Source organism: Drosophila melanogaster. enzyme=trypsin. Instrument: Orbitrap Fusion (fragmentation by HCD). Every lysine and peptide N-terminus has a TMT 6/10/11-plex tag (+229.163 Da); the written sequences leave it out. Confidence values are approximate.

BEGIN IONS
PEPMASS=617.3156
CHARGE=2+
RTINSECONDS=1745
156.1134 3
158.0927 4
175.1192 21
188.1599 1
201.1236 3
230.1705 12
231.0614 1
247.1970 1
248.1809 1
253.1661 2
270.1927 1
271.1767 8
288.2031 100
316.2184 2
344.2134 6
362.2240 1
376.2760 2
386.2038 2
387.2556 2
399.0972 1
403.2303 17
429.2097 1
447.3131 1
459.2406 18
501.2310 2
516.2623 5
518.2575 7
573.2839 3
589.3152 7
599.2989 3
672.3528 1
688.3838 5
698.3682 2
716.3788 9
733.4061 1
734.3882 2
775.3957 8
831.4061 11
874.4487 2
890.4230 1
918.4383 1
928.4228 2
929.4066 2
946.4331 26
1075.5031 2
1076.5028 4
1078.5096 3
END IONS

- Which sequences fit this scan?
  NDGTVDDIR
Estimated probability: 99%

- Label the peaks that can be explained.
  y(1) 175.1192, y(2) 288.2031, y(3) 403.2303, y(4) 518.2575, y(7) 775.3957, y(8) 890.4230, b(1) 344.2134, b(2) 459.2406, b(3) 516.2623, b(5) 716.3788, b(6) 831.4061, b(7) 946.4331, y(1)-NH3 158.0927, y(2)-H2O 270.1927, y(2)-NH3 271.1767, y(3)-NH3 386.2038, y(4)-NH3 501.2310, b(4)-H2O 599.2989, b(5)-H2O 698.3682, b(7)-H2O 928.4228, b(7)-NH3 929.4066, a(1) 316.2184, a(5) 688.3838, a(7) 918.4383, int. TV 201.1236, int. DD 231.0614, whole tag 230.1705

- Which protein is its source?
  Restin homolog (CLIP-190, Q9VJE5), residues 281 to 289 (other genes whose proteins hold it: 2).

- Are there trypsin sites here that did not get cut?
  No.

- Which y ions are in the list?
  y1, y2, y3, y4, y7 and y8.

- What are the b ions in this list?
  b1, b2, b3, b5, b6 and b7.